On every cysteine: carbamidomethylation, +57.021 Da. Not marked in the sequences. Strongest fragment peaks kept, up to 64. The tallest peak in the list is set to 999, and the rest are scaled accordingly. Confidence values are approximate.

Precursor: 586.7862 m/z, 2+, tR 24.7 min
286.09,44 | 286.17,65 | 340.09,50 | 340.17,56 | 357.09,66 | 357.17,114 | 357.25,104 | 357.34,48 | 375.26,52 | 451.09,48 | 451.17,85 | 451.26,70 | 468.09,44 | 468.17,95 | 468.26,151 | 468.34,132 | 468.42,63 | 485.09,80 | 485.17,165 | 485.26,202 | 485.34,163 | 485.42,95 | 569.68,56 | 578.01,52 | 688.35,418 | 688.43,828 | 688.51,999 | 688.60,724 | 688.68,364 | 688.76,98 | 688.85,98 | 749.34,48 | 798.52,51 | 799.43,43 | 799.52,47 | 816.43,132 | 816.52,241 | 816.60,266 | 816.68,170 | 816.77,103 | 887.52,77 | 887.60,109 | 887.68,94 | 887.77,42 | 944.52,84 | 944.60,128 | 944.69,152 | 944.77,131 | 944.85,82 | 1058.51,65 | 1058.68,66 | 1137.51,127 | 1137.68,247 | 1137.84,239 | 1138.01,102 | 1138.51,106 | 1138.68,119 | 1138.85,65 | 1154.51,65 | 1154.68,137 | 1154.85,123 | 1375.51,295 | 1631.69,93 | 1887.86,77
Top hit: NNGAQPTDTVR
Match confidence: 90%
Other candidates: none in contention
Modified residues: none; Molecular formula: C46H77N17O19; Monoisotopic mass: 1171.5582 Da; Precursor mass error: -0.3 ppm; Share of listed intensity explained: 24%; Backbone bonds with an ion: 6 of 10; Protein match: Small ribosomal subunit protein bS16 (rpsP, P62233)
Explained peaks: 286.17 (b3), 340.17 (b4-NH3), 357.17 (b4), 375.26 (y3), 468.26 (b5-NH3), 485.26 (b5), 578.01 (p-H2O^2), 688.51 (y6), 816.60 (y7), 887.60 (y8), 944.69 (y9), 1058.68 (y10)

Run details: The study covers Mycoplasmoides genitalium G37 and Mycoplasma mycoides subsp. capri str. GM12. Digestion: trypsin. Measurements were performed with LTQ Orbitrap Velos Pro as the instrument. MS2 resolution: low (0.5 m/z tolerance).